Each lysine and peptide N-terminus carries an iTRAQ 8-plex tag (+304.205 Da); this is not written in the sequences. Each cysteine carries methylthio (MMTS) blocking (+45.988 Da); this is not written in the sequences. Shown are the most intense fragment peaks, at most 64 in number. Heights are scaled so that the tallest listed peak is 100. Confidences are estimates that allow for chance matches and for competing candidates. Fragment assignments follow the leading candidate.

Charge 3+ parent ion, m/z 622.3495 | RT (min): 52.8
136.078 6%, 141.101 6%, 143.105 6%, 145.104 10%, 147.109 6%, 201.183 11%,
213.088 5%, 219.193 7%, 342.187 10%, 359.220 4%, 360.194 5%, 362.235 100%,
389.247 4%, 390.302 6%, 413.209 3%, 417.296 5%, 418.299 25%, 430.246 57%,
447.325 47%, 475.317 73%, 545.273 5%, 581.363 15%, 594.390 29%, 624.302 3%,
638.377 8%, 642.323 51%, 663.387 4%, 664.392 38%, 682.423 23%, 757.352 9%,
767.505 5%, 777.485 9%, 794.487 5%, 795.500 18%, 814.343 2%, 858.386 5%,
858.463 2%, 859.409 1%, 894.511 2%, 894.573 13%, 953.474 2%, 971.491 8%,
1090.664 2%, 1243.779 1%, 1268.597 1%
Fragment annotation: {"430.246": "y4", "642.323": "y6", "664.392": "b3-H2O", "418.299": "b1", "682.423": "b3", "795.500": "b4", "581.363": "b2", "894.573": "b5", "757.352": "y7", "777.485": "b4-H2O", "971.491": "y9", "390.302": "a1", "136.078": "immonium Y", "858.386": "y8", "213.088": "int DP", "545.273": "y5", "767.505": "a4", "624.302": "y6-H2O", "413.209": "y4-NH3", "953.474": "y9-H2O"}
Matches:
1. LYTLVLTDPDAPSR: 0.99
PTMs: only the fixed ones | Elemental formula: C77[13C]7H137N20[15N]O26 | Calculated monoisotopic mass: 1864.0249 Da | Error: +1.0 ppm | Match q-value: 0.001 | Protein match: Phosphatidylethanolamine-binding protein 1 (PEBP1, P30086) | Residues: 63-76 | Residues the ladder does not order: A11-R14

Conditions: The sample originates from Homo sapiens. Conditions of this sample: strain: Calu-3; material: cells. Protein cleavage by trypsin. Which instrument? TripleTOF 5600.